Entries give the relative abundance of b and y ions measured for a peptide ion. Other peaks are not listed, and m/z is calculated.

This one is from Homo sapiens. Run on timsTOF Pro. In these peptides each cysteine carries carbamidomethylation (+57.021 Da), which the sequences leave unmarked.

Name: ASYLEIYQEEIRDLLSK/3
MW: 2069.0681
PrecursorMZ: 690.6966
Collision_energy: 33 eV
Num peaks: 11
551.809 30 y9(2+)
564.266 27 b5
677.350 19 b6
697.370 100 y11(2+)
753.912 22 y12(2+)
818.433 55 y13(2+)
874.975 58 y14(2+)
973.568 20 y8
1000.023 50 y16(2+)
1102.610 17 y9
1230.669 39 y10

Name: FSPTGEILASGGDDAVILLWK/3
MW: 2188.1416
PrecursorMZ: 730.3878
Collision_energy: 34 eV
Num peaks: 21
333.192 10 y2
446.276 48 y3
490.230 35 b5
559.360 100 y4
619.272 76 b6
637.343 77 y12(2+)
672.444 64 y5
732.356 91 b7
771.513 65 y6
842.550 67 y7
845.440 56 b8
916.477 39 b9
957.577 41 y8
978.028 45 y19(2+)
1003.509 30 b10
1072.604 23 y9
1129.625 21 y10
1186.647 51 y11
1232.579 10 b13
1273.679 19 y12
1344.716 11 y13

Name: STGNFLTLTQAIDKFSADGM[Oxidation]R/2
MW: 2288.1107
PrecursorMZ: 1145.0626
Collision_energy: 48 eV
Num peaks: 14
246.108 100 b3
360.151 69 b4
379.176 65 y3
507.220 13 b5
565.240 29 y5
620.304 33 b6
652.272 95 y6
721.352 33 b7
927.435 53 y8
1042.462 31 y9
1063.542 40 b10
1134.579 79 b11
1247.663 38 b12
1362.690 36 b13

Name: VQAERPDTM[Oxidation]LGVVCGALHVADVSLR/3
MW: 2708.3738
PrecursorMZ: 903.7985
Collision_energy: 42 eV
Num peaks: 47
228.134 16 b2
288.203 37 y2
299.171 34 b3
375.235 46 y3
448.751 29 y8(2+)
474.303 82 y4
505.293 68 y9(2+)
522.743 46 b9(2+)
569.322 39 y11(2+)
579.285 20 b10(2+)
584.315 41 b5
589.330 49 y5
607.795 40 b11(2+)
649.338 73 y12(2+)
657.330 75 b12(2+)
660.367 84 y6
698.872 34 y13(2+)
706.864 64 b13(2+)
748.406 39 y14(2+)
759.436 93 y7
776.917 8 y15(2+)
796.395 30 b7
815.390 46 b15(2+)
833.459 73 y16(2+)
850.908 27 b16(2+)
896.495 100 y8
897.442 42 b8
906.977 29 y17(2+)
907.450 50 b17(2+)
957.500 7 y18(2+)
975.980 46 b18(2+)
1009.579 32 y9
1044.478 39 b9
1061.033 66 b20(2+)
1063.540 47 y20(2+)
1080.616 21 y10
1118.546 28 b21(2+)
1137.637 25 y11
1157.562 35 b10
1206.112 30 y22(2+)
1211.596 46 b23(2+)
1214.583 23 b11
1241.631 28 y23(2+)
1268.138 34 b24(2+)
1297.668 42 y12
1313.652 34 b12
1396.737 19 y13

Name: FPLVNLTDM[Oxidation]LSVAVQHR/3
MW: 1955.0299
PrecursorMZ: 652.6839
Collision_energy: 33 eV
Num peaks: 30
245.128 7 b2
270.156 20 y4(2+)
305.675 27 y5(2+)
312.178 24 y2
355.209 18 y6(2+)
358.213 35 b3
398.725 28 y7(2+)
440.236 24 y3
455.267 27 y8(2+)
457.281 3 b4
539.305 39 y4
571.324 8 b5
586.298 25 y10(2+)
610.342 100 y5
684.408 22 b6
693.364 4 y12(2+)
709.410 39 y6
750.385 15 y13(2+)
785.456 12 b7
796.442 40 y7
799.920 34 y14(2+)
856.462 26 y15(2+)
900.483 24 b8
904.988 19 y16(2+)
909.526 26 y8
1047.518 28 b9
1056.562 11 y9
1247.634 15 b11
1272.636 4 y11
1385.721 15 y12

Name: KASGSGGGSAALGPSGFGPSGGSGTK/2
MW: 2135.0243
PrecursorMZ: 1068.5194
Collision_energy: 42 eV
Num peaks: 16
287.171 52 b3
305.182 95 y3
506.257 47 y6
545.268 49 b7
593.289 29 y7
602.289 39 b8
690.342 28 y8
747.363 24 y9
760.358 100 b10
831.396 33 b11
944.480 60 b12
951.453 12 y11
1001.501 72 b13
1192.559 52 y14
1376.680 14 y16
1447.718 43 y17

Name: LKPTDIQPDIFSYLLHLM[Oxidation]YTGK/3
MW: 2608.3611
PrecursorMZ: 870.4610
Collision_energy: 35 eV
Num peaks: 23
242.186 75 b2
468.245 49 y4
489.758 94 y8(2+)
504.772 62 b9(2+)
546.299 54 y9(2+)
555.314 11 b5
615.281 11 y5
634.848 85 b11(2+)
728.365 27 y6
796.456 46 b7
801.423 23 y13(2+)
865.424 31 y7
907.463 42 y15(2+)
941.509 44 b16(2+)
971.493 100 y16(2+)
978.508 50 y8
1028.035 41 y17(2+)
1071.569 49 b18(2+)
1085.548 53 y18(2+)
1091.592 53 y9
1121.620 10 b10
1153.100 69 b19(2+)
1184.598 95 y20(2+)

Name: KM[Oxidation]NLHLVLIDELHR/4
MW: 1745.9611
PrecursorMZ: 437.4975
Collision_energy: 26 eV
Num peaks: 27
213.135 17 y3(2+)
276.138 16 b2
312.178 32 y2
320.665 64 b5(2+)
335.169 19 y5(2+)
377.207 14 b6(2+)
390.181 18 b3
391.711 21 y6(2+)
425.262 42 y3
426.742 8 b7(2+)
448.253 21 y7(2+)
483.284 15 b8(2+)
497.788 20 y8(2+)
503.265 28 b4
539.826 12 b9(2+)
554.305 36 y4
554.330 3 y9(2+)
597.339 38 b10(2+)
622.859 18 y10(2+)
640.324 42 b5
669.331 100 y5
753.408 19 b6
782.416 13 y6
852.476 9 b7
895.500 3 y7
994.568 29 y8
1107.652 9 y9

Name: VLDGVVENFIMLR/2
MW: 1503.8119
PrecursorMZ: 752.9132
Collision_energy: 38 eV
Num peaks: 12
288.203 64 y2
328.187 37 b3
385.208 40 b4
484.277 70 b5
532.328 100 y4
679.396 42 y5
793.439 46 y6
922.482 64 y7
1021.550 50 y8
1086.583 80 b10
1120.618 46 y9
1405.751 25 y12

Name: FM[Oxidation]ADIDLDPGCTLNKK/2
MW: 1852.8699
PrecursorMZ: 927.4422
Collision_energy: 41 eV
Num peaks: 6
603.382 80 y5
709.286 39 b6
917.487 100 y8
937.397 91 b8
1260.625 43 y11
1373.709 20 y12

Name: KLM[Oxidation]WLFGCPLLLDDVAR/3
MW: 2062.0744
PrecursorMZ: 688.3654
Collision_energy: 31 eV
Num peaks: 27
246.156 27 y2
345.224 18 y3
389.222 33 b3
401.227 21 y7(2+)
446.741 28 b7(2+)
460.251 51 y4
506.295 72 y9(2+)
526.756 19 b8(2+)
575.278 97 y5
575.283 74 b9(2+)
575.301 14 b4
631.825 31 b10(2+)
688.356 70 y12(2+)
688.362 100 y6
688.367 88 b11(2+)
688.385 53 b5
744.909 14 b12(2+)
801.446 65 y7
802.422 20 b13(2+)
835.453 24 b6
892.475 76 b7
914.531 30 y8
1011.583 36 y9
1052.506 40 b8
1171.614 10 y10
1262.642 17 b10
1375.726 16 b11

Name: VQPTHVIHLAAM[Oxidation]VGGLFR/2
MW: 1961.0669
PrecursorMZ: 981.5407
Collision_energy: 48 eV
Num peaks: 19
228.134 40 b2
322.187 53 y2
426.235 11 b4
492.293 60 y4
549.314 52 y5
563.294 100 b5
648.383 11 y6
662.362 84 b6
775.446 56 b7
795.418 45 y7
866.455 33 y8
912.505 43 b8
937.492 63 y9
1025.589 51 b9
1050.576 31 y10
1167.663 11 b11
1187.635 26 y11
1300.719 63 y12
1399.788 12 y13